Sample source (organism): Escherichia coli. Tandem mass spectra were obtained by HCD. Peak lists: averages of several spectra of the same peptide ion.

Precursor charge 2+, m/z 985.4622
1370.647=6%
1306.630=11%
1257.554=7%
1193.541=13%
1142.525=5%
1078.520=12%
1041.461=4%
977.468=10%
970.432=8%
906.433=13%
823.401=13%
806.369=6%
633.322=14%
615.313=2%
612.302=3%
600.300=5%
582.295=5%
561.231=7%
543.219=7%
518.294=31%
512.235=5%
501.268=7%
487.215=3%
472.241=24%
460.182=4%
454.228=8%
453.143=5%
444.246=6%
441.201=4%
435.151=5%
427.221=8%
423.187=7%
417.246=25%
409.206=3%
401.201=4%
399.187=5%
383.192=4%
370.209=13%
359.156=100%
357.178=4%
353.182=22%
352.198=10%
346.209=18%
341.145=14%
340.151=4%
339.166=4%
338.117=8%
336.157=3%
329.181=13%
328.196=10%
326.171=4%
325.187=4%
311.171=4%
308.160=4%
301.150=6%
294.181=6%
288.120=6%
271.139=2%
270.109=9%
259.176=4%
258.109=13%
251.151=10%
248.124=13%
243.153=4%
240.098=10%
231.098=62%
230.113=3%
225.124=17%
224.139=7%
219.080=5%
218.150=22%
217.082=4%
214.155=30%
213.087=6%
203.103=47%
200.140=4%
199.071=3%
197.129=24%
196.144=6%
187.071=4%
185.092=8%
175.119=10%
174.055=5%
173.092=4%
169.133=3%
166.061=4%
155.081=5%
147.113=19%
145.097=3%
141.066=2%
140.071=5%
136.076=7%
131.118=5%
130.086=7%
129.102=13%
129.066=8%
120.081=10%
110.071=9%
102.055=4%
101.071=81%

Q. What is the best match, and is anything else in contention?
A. TEQLQLDTAM[Oxidation]W[Trp->Kynurenin]DTAQAK
ID confidence: 99%

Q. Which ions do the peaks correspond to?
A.
101.071  imm(Q)
102.055  imm(E)
129.102  y1-H2O
130.086  y1-NH3
145.097  TA-CO internal
147.113  y1
155.081  TA-H2O internal
173.092  TA internal
199.071  DT-H2O internal
200.140  y2-H2O
203.103  a2
213.087  b2-H2O
217.082  DT internal
218.150  y2
219.080  AM[Oxidation] internal
230.113  EQ-CO internal
231.098  b2
240.098  EQ-H2O internal
258.109  EQ internal
270.109  DTA-H2O internal
271.139  AQA internal
288.120  DTA internal
301.150  TAQ internal
328.196  y3-H2O
329.181  y3-NH3
338.117  M[Oxidation]W[Trp->Kynurenin] internal
341.145  b3-H2O
346.209  y3
357.178  QLD internal
359.156  b3
370.209  QLQ internal
401.201  LDTA internal
417.246  y4
435.151  DTAM[Oxidation] internal
444.246  a4
453.143  M[Oxidation]W[Trp->Kynurenin]D internal
454.228  b4-H2O
472.241  b4
501.268  y5-NH3
512.235  y9-H2O++
518.294  y5
582.295  b5-H2O
600.300  b5
615.313  y6-H2O
633.322  y6
823.401  y7
906.433  y8-CH4SO
970.432  y8
977.468  y9-CH4SO
1041.461  y9
1078.520  y10-CH4SO
1142.525  y10
1193.541  y11-CH4SO
1257.554  y11
1306.630  y12-CH4SO

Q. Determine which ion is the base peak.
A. The peak at m/z 359.156 is assigned to b3, which represents the first 3 residues (TEQ), charge 1+.

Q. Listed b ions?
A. b2, b3, b4 and b5.

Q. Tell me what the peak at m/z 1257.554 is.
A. At m/z 1257.554 the ion is y11, which denotes the last 11 residues (DTAMWDTAQAK), charge 1+.